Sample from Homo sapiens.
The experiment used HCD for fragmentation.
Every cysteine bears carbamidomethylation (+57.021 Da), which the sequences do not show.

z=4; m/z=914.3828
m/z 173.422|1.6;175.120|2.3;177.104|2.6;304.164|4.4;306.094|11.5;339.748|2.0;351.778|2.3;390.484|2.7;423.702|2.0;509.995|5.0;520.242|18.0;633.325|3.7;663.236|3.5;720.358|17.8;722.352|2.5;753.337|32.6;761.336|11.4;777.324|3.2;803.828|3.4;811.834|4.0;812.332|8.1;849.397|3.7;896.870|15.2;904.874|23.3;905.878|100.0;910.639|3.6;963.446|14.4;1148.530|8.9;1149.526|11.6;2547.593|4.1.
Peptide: HGAQSCVGTCELANGARGFCPEM(ox)GQNESLSEER (0.90)
Modifications: oxidation on M23 | Chemical formula: C144H228N48O56S4 | Monoisotopic mass: 3653.5352 Da | Explained intensity: 60% | Backbone bonds with an ion: 9 of 32 | Taxon: Homo sapiens | Observed mass: 3653.502 Da
Assignments: 905.878 (y15-H2O^2), 520.242 (y4), 720.358 (y6), 963.446 (y8), 1149.526 (y10+i), 761.336 (y13^2), 1148.530 (y10), 304.164 (y2), 849.397 (y7), 633.325 (y5), 175.120 (y1)